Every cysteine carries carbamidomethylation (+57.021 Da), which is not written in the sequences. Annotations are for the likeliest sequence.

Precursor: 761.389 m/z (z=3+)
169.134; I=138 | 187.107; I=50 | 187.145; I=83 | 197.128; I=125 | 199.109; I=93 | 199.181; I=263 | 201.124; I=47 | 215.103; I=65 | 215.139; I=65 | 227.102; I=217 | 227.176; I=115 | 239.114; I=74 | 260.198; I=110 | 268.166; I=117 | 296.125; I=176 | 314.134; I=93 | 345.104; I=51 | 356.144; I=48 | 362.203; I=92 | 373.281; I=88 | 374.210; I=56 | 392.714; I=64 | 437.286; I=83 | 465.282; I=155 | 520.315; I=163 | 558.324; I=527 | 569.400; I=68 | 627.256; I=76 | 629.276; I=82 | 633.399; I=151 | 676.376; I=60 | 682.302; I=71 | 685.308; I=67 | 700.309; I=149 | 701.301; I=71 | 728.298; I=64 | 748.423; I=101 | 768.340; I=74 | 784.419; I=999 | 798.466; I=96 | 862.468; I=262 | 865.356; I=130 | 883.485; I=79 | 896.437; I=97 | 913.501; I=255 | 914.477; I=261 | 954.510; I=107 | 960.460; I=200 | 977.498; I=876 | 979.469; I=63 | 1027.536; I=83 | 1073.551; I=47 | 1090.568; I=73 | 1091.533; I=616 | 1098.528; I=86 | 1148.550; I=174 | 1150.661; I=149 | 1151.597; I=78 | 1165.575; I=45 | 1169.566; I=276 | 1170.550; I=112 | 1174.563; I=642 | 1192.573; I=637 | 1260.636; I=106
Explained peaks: 187.145 [y3²⁺] | 197.128 [IT-H2O internal] | 199.181 [a2] | 215.139 [IT internal] | 227.176 [b2] | 239.114 [TH internal] | 260.198 [y2] | 345.104 [DND internal] | 373.281 [y3] | 374.210 [IM[+15.9949]L internal] | 437.286 [a4] | 465.282 [b4] | 520.315 [y4] | 569.400 [y5-CH4SO] | 627.256 [PNFN[-17.0265]GN internal] | 633.399 [y5] | 676.376 [b6] | 748.423 [y6] | 798.466 [y7-CH4SO] | 862.468 [y7] | 913.501 [y8-CH4SO] | 960.460 [b9-NH3] | 977.498 [b9] | 1073.551 [y9-NH3] | 1090.568 [y9] | 1091.533 [b10] | 1174.563 [b11-H2O] | 1192.573 [b11]
Likeliest peptide: IITHPNFN[-17.0265]GNTLDNDIM[+15.9949]LIK, 35% / IITHPNFNGN[-17.0265]TLDNDIM[+15.9949]LIK, 35%

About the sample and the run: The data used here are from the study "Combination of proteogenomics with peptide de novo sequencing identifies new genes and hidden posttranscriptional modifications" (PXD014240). The sample was taken from Sordaria macrospora. Experimental condition: strain: R19027 (wild type); genotype: wild type; genome: PRJNA391581; material: mycelium; time: 7 days; medium: BMM liquid medium; method: trypsin digestion, pH 8. Proteolysis was carried out with trypsin.